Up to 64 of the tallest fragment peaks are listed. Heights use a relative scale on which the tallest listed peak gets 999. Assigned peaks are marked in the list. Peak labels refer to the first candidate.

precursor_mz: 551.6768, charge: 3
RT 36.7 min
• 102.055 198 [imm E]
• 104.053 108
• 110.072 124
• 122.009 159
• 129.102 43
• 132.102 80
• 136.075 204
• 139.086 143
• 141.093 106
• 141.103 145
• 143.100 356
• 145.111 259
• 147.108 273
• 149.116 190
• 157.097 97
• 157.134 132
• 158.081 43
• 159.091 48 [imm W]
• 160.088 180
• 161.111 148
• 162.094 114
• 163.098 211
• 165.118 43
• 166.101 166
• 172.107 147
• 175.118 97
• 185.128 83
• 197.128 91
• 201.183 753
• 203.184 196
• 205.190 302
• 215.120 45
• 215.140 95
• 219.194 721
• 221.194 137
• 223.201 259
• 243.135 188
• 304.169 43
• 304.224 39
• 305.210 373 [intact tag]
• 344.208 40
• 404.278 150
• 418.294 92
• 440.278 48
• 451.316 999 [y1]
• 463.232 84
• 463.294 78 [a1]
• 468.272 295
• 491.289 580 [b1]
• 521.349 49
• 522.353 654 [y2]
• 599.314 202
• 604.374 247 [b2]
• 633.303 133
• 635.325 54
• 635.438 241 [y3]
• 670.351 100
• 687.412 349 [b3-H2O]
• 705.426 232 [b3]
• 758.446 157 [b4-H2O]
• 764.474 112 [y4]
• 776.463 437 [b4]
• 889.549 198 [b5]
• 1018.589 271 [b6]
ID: [iTRAQ8plex]-WITALELAK[iTRAQ8plex]
Reliability: 0.99
PTMs: an iTRAQ 8-plex tag on the N-terminus and an iTRAQ 8-plex tag on K9
Molecular formula: C64[13C]14H129N17[15N]2O19
Mass error: -2.2 ppm
Cleavages seen: 8 of 8
Precursor neutral mass: 1652.009 Da

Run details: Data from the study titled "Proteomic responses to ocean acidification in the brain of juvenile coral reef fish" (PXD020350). organism=Acanthochromis polyacanthus. Conditions of this sample: material: whole brain; time: juvenile, 5 weeks old; extract: protein, tryptic peptides, SCX fractionated; mixed channels: control and elevated CO2 (short-term, long-term, inter-generational) for sensitive and tolerant parental phenotypes. Protease used: trypsin. Measurements were performed with Q Exactive HF as the instrument.